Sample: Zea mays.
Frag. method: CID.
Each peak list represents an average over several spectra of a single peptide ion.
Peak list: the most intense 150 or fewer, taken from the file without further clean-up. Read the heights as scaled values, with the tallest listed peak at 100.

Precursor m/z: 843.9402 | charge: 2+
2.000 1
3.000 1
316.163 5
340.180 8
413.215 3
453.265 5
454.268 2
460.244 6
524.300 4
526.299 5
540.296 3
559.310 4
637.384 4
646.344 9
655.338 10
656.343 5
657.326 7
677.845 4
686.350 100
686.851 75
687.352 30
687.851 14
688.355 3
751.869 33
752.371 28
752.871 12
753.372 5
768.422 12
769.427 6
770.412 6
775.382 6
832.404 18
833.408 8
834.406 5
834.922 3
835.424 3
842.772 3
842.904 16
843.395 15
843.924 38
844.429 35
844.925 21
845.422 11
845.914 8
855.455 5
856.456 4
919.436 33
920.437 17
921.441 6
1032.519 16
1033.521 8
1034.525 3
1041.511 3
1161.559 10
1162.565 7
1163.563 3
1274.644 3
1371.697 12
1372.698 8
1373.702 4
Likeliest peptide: ALMPIEISGESVGEVR (almost certain)
Mods: none
Formula: C72H123N19O25S
Calculated monoisotopic mass: 1685.8658 Da
Intensity explained: 91%
Backbone bonds with an ion: 11 of 15
Residues the ladder does not order: A1-L2, G13-R16
Fragment ions: 460.24 -> y4; 559.31 -> y5; 646.34 -> y6; 775.38 -> y7; 832.40 -> y8; 919.44 -> y9; 1032.52 -> y10; 1161.56 -> y11; 1274.64 -> y12; 1371.70 -> y13; 686.35 -> y13^2+; 751.87 -> y14^2+; 316.16 -> b3; 413.22 -> b4; 526.30 -> b5; 655.34 -> b6; 768.42 -> b7; 855.46 -> b8; 1041.51 -> b10; 834.92 -> precursor-H2O^2+; 843.92 -> precursor^2+; 340.18 -> int(PIE); 453.27 -> int(PIEI); 540.30 -> int(PIEIS); 454.27 -> int(PIEI) isotope; 656.34 -> b6 isotope; 686.85 -> y13^2+ isotope; 687.35 -> y13^2+ 2nd isotope; 687.85 -> y13^2+ 3rd isotope; 752.37 -> y14^2+ isotope; 752.87 -> y14^2+ 2nd isotope; 753.37 -> y14^2+ 3rd isotope; 769.43 -> b7 isotope; 833.41 -> y8 isotope; 834.41 -> y8 2nd isotope; 835.42 -> precursor-H2O^2+ isotope; 844.43 -> precursor^2+ isotope; 844.93 -> precursor^2+ 2nd isotope; 845.42 -> precursor^2+ 3rd isotope; 856.46 -> b8 isotope; 920.44 -> y9 isotope; 921.44 -> y9 2nd isotope; 1033.52 -> y10 isotope; 1034.53 -> y10 2nd isotope; 1162.57 -> y11 isotope; 1163.56 -> y11 2nd isotope; 1372.70 -> y13 isotope; 1373.70 -> y13 2nd isotope